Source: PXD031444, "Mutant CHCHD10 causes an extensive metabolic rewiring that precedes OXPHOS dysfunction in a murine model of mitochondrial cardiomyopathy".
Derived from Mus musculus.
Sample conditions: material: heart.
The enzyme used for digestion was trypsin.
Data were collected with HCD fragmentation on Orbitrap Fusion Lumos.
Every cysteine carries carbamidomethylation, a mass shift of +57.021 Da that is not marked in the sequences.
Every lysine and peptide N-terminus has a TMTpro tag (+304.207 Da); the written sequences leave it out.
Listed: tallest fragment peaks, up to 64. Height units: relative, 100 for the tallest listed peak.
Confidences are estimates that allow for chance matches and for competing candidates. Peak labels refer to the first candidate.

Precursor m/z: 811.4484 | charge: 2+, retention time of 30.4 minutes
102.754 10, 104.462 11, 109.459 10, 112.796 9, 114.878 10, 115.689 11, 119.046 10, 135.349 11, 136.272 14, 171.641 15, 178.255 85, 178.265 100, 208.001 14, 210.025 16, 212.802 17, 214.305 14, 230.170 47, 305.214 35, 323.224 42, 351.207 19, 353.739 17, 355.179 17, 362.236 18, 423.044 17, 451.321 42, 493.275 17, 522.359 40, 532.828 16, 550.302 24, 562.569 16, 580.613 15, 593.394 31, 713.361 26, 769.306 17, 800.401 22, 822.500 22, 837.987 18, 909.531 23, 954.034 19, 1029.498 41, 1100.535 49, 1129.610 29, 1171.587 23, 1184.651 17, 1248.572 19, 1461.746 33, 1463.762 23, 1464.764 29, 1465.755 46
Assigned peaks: 305.21 is tag ion; 362.24 is b(1); 451.32 is y(1); 493.28 is b(2); 522.36 is y(2); 550.30 is b(3); 593.39 is y(3); 713.36 is b(4); 800.40 is b(5); 822.50 is y(5); 909.53 is y(6); 1029.50 is b(7); 1100.54 is b(8); 1129.61 is y(8)
Top candidate: GMGYSTQAAK 0.99
Modifications: only the fixed ones | Theoretical neutral mass: 1620.8791 Da | Protein: NEDD8 ultimate buster 1 (Nub1, P54729) | Taxon: Mus musculus | Precursor neutral mass: 1620.882 Da